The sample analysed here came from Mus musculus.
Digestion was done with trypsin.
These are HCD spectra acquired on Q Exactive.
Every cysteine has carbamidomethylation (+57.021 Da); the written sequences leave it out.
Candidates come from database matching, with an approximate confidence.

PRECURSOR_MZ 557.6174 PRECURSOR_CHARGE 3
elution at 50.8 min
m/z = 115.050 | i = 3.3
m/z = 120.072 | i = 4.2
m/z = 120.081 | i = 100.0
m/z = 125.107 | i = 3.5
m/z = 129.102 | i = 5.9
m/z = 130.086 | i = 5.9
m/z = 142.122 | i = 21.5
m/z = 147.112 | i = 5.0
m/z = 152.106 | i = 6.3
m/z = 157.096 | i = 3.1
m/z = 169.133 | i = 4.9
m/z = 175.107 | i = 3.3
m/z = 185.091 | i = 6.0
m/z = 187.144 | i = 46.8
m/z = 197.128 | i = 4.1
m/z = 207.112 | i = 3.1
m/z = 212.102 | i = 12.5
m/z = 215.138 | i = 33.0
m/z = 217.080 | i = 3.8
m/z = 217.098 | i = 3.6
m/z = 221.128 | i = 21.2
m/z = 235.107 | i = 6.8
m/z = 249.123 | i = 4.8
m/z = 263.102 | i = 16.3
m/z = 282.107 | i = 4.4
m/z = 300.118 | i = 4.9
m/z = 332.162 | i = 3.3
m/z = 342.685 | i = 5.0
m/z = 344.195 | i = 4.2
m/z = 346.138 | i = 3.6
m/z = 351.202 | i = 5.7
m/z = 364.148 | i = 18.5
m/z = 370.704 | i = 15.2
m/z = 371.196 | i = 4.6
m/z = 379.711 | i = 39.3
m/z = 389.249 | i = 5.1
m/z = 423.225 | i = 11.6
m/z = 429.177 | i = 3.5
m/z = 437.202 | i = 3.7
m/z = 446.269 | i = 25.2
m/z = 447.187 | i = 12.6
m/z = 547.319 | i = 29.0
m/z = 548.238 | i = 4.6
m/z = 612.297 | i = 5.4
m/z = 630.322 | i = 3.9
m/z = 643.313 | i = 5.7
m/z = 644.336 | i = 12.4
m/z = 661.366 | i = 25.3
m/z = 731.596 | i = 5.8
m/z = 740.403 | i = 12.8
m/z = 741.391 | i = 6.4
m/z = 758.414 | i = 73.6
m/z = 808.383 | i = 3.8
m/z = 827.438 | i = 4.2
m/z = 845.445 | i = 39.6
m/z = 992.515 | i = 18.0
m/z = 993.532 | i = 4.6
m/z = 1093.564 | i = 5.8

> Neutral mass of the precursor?
1669.830 Da, i.e. (m/z − 1.00728) × 3.

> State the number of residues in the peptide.
It contains 14 residues.

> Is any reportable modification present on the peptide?
Yes, the peptide carries a diglycine remnant of ubiquitin on K13.

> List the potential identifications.
LTFDTTFSPNTGK(+114.04)K 99%

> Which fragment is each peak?
F immonium 120.081
y1-H2O 129.102
y1-NH3 130.086
y1 147.112
internal SP-CO 157.096
internal SP 185.091
a2 187.144
b2-H2O 197.128
internal FS-CO 207.112
internal PN 212.102
b2 215.138
internal DT 217.080
internal FS-H2O 217.098
internal TF-CO 221.128
internal FS 235.107
internal TF 249.123
internal FD 263.102
internal FSP 332.162
b3-H2O 344.195
internal TFD-H2O 346.138
internal TFD 364.148
y6-H2O²⁺ 370.704
y6-NH3²⁺ 371.196
y6²⁺ 379.711
y2 389.249
y7²⁺ 423.225
internal TTFS 437.202
y3 446.269
y4 547.319
y5-NH3 644.336
y5 661.366
y6-H2O 740.403
y6-NH3 741.391
y6 758.414
b7-H2O 808.383
y7-H2O 827.438
y7 845.445
y8 992.515
y9 1093.564

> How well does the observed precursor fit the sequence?
That is an error of -0.5 ppm, since the calculated m/z is 557.6177.